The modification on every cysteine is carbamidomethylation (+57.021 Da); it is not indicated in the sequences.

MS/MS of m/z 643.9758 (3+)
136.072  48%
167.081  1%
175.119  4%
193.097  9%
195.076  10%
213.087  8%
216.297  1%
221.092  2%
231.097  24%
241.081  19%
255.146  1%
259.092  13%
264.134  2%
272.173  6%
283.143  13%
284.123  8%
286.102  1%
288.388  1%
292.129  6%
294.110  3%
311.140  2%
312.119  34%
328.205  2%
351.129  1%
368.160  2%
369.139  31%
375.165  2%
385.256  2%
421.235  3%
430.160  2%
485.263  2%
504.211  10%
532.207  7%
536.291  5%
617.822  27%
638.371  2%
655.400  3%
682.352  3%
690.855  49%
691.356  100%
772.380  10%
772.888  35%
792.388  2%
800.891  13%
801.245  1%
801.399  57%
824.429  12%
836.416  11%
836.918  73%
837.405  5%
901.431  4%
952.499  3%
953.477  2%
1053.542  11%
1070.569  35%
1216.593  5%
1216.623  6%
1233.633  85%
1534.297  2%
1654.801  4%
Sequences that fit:
1) EEAGYFYTQGENRLPR, 99%
PTMs: none; Formula: C85H124N24O28; Error: +2.0 ppm; Explained intensity: 51%; Bond coverage: 12 of 15; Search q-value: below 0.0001; Protein match: Glycosyl transferase family 1 domain-containing protein (SMACR_05699, A0A8S8ZNX9); Location: 851-866; Taxon: Sordaria macrospora; Observed mass: 1928.906 Da; Residues whose order the peaks leave open: G10-E11, N12-R13
Ion assignments:
| m/z | ion |
|---|---|
| 175.119 | y1 |
| 193.097 | internal GY-CO |
| 221.092 | internal GY |
| 231.097 | a2 |
| 241.081 | b2-H2O |
| 255.146 | y2-NH3 |
| 259.092 | b2 |
| 272.173 | y2 |
| 283.143 | internal YF-CO |
| 292.129 | internal AGY |
| 311.140 | internal YF |
| 312.119 | b3-H2O |
| 328.205 | y5(2+) |
| 368.160 | internal GYF |
| 369.139 | b4-H2O |
| 385.256 | y3 |
| 421.235 | y7(2+) |
| 485.263 | y8(2+) |
| 532.207 | b5-H2O |
| 638.371 | y5-NH3 |
| 655.400 | y5 |
| 690.855 | y11(2+) |
| 772.380 | y12(2+) |
| 792.388 | y13-NH3(2+) |
| 800.891 | y13(2+) |
| 824.429 | y7-NH3 |
| 836.416 | y14(2+) |
| 952.499 | y8-NH3 |
| 1053.542 | y9-NH3 |
| 1070.569 | y9 |
| 1216.593 | y10-NH3 |
| 1233.633 | y10 |
| 1654.801 | y14-NH3 |

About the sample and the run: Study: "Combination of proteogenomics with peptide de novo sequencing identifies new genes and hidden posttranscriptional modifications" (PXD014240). The sample was obtained from Sordaria macrospora. Sample details: strain: R19027 (wild type); genotype: wild type; genome: PRJNA391581; material: mycelium; time: 7 days; medium: BMM liquid medium; method: trypsin digestion, pH 8. The peptides come from proteins digested with trypsin.